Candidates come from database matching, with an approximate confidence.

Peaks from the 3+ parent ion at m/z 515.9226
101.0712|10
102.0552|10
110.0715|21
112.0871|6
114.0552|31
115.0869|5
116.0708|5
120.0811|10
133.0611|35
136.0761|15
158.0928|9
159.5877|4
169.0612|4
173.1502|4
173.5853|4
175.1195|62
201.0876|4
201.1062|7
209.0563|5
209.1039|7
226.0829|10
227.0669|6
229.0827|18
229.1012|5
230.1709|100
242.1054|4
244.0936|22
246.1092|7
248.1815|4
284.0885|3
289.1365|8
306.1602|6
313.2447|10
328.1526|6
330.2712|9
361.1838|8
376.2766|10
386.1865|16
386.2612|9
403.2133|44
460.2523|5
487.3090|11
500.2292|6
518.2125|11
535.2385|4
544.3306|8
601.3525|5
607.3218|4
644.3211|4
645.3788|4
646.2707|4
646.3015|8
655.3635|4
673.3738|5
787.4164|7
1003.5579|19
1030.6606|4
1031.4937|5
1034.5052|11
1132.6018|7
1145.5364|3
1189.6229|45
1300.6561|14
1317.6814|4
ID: [+42.0106]-ADQGEK[+229.1629]ENPMR (0.99)
Modified residues: acetylation on the N-terminus and a TMT 6/10/11-plex tag on K6; Theoretical neutral mass: 1544.7456 Da; Precursor mass error: +0.2 ppm; Intensity explained: 58%; Bonds covered: 9 of 10; Protein's organism: Homo sapiens; Precursor neutral mass: 1544.746 Da
Ions assigned: y1 175.1195, y2 306.1602, y3 403.2133, y5 646.3015, y6 1003.5579, y7 1132.6018, y8 1189.6229, y9 1317.6814, b1 114.0552, b2 229.0827, y1-NH3 158.0928, y2-NH3 289.1365, y3-NH3 386.1865, y4-NH3 500.2292, y9-NH3 1300.6561, a2 201.0876, int. GEK[+229.1629] 544.3306, int. K[+229.1629]EN 601.3525, int. GEK[+229.1629]E 673.3738, immonium Q 101.0712, immonium E 102.0552, immonium R-NH3 112.0871, whole tag 230.1709

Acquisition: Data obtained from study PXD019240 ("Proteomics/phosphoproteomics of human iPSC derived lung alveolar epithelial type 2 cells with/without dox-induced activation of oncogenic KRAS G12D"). The sample comes from Homo sapiens. Recorded for this sample: strain: iPSC line with NKX2-1 GFP and SFTPC tdTomato reporters; material: iPSC-derived alveolar epithelial type 2 cells; genotype: doxycycline-inducible KRAS G12D in AAVS1; extract: whole proteome; tmt mix: doxycycline vs vehicle. Cleaved with trypsin. MS/MS acquired on Q Exactive HF-X. These are deconvoluted peaks, so an ion of higher charge, the precursor included, can appear at its 1+ m/z.